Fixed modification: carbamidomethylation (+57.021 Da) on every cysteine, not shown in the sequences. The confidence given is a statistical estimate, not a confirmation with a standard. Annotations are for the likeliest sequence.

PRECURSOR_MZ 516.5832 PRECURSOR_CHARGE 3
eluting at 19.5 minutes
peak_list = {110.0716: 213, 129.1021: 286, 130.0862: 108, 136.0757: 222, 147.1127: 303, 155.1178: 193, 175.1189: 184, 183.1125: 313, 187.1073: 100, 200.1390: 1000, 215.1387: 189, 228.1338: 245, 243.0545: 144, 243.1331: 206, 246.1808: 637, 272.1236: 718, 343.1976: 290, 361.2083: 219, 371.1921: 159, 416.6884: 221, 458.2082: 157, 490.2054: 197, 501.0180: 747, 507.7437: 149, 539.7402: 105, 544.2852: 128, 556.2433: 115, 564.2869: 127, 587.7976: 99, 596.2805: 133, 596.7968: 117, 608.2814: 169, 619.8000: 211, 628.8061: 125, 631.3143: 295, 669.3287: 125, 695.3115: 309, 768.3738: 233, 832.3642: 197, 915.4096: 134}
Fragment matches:
y_1 +R: 175.12
y_6: 608.28
y_7 +S: 695.31
y_8 +H: 832.36
y_8(2+): 416.69
y_9(2+) +M[+15.9949]: 490.21
y_10(2+) +V: 539.74
y_11(2+) +L: 596.28
b_2 +NL: 228.13
y_6-64: 544.29
y_7-64: 631.31
y_8-64: 768.37
y_9-64: 915.41
y_9-64(2+): 458.21
y_10-64(2+): 507.74
y_11-64(2+): 564.29
a_2: 200.14
imm(H): 110.07
Top hit: NLELVM[+15.9949]HSAAM[+15.9949]SGR
Confidence: 99%
PTMs: oxidation on M6 and oxidation on M11 | Elemental formula: C62H106N20O22S2 | Precursor error: +3.0 ppm | Intensity explained: 43% | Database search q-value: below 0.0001 | Neutral mass: 1546.728 Da | Order taken from the database: N1-L2, A9-G13

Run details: Protein digestion was performed with trypsin. The peptide ions were fragmented by HCD; the mass spectrometer was Q Exactive.